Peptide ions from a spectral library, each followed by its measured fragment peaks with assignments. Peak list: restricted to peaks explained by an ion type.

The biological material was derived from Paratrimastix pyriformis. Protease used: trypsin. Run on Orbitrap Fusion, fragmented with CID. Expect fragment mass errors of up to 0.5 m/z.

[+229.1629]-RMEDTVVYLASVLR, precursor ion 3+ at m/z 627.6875
323.80 119 b3(2+)
381.27 965 b4(2+)
387.24 70 y3
432.04 257 b5(2+)
474.39 326 y4
481.32 449 b6(2+)
510.30 257 y9(2+)
530.85 847 b7(2+)
545.47 914 y5
560.94 76 y10(2+)
612.50 999 b8(2+)
658.40 447 y6
668.82 451 b9(2+)
704.37 268 b10(2+)
747.93 90 b11(2+)
788.45 208 b12-H2O(2+)
821.46 559 y7
822.49 117 y7 isotope
920.52 249 y8
921.41 94 y8 isotope
961.41 113 b6
1060.72 190 b7
1120.74 239 y10
1121.61 95 y10 isotope
How sure: 99%

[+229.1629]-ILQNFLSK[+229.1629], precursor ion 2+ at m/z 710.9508
315.23 212 a1
343.29 436 b1
376.35 365 y1
428.21 60 a2
456.28 437 b2
463.31 447 y2
556.39 58 a3
576.34 420 y3
584.30 373 b3
585.38 57 b3 isotope
698.68 409 b4
702.24 999 prec-H2O(2+)
723.43 340 y4
817.46 168 a5
820.38 89 y5-NH3
837.52 453 y5
845.56 213 b5
947.41 78 y6-H2O
958.55 307 b6
965.57 441 y6
1045.57 214 b7
1078.71 981 y7
1079.65 82 y7 isotope
How sure: 99%

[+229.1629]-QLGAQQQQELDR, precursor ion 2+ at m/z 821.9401
330.14 236 a1
358.08 246 b1
471.37 333 b2
528.20 239 b3
599.51 306 b4
727.54 199 b5
770.49 96 y6-H2O
788.22 187 y6
813.28 999 prec-H2O(2+)
916.71 100 y7
1115.43 110 y9
1172.56 300 y10
1240.91 214 b9
1285.73 363 y11
1468.87 838 b11
How sure: 99%